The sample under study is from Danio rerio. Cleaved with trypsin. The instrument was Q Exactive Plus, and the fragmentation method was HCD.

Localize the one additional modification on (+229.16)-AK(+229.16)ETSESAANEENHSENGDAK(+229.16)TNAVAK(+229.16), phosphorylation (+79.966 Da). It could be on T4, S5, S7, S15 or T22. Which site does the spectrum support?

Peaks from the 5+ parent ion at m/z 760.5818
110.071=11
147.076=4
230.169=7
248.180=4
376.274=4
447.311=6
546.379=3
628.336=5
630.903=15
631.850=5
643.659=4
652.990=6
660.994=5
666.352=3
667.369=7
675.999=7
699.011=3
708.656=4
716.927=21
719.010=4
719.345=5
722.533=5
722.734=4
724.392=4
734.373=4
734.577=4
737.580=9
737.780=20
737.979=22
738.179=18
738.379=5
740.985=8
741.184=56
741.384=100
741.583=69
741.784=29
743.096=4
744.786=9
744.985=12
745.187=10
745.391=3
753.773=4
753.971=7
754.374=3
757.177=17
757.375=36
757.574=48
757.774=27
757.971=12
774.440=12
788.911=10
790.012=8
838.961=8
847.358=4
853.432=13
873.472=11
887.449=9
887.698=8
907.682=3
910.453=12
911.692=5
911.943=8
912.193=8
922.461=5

The modification lies on S15, hence (+229.16)-AK(+229.16)ETSESAANEENHS(+79.97)ENGDAK(+229.16)TNAVAK(+229.16). For y8^2+ at 630.903, b15^3+ at 708.656 and y10^2+ at 716.927, S15 gives a match and placement on T22 gives none. With the modification on S15 there is a fit to b11^2+ at 788.911, b12^2+ at 853.432 and b13^2+ at 910.453; with it on S7 there is not. The ions b11^2+ at 788.911, b12^2+ at 853.432 and b13^2+ at 910.453 fit S15 and not S5.

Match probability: 95%
Ions assigned: 110.071 imm H; 230.169 whole tag; 376.274 y1; 447.311 y2; 546.379 y3; 630.903 y8^2+; 631.850 b8^2+; 652.990 b14^3+; 667.369 b9^2+; 708.656 b15^3+; 716.927 y10^2+; 724.392 b10^2+; 740.985 prec-H3PO4^5+; 757.177 prec-NH3^5+; 757.375 prec-NH3^5+ 13C; 757.574 prec-NH3^5+ 13C2; 757.774 prec-NH3^5+ 13C3; 788.911 b11^2+; 853.432 b12^2+; 910.453 b13^2+